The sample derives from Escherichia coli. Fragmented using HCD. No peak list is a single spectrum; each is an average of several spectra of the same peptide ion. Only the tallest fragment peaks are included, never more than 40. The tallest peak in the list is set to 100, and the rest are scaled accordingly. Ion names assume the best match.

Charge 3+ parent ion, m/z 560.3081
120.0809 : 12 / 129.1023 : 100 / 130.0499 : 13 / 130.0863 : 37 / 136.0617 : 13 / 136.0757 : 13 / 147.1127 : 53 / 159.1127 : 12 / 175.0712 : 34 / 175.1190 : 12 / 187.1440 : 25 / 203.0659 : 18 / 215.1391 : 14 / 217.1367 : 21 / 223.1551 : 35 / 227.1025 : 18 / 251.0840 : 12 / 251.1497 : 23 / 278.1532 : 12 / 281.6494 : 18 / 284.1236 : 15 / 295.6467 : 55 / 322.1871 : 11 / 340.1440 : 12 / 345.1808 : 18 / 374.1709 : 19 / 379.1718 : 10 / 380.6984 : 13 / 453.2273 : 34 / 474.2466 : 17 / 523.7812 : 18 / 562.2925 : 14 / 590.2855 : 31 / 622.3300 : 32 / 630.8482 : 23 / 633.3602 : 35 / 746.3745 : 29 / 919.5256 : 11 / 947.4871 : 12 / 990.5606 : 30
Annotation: y1 (147.1127); y5 (633.3602); y8 (919.5256); y9 (990.5606); b2 (251.1497); b3 (322.1871); b4 (453.2273); b5 (590.2855); b5++ (295.6467); b6++ (345.1808); b7++ (380.6984); b10++ (523.7812); y1-H2O (129.1023); y1-NH3 (130.0863); a2 (223.1551); a5 (562.2925); internal PE (227.1025); internal AMH (340.1440); internal PEF (374.1709); Imm-F (120.0809)
Candidate: HIAMHVAASKPEFIK - 99%
Molecular formula: C77H123N21O19S; Calculated mass: 1677.9025 Da; Matched intensity: 62%; Organism: Escherichia coli; Order not fixed by the main ion series: H1-I2, A8-K10, P11-I14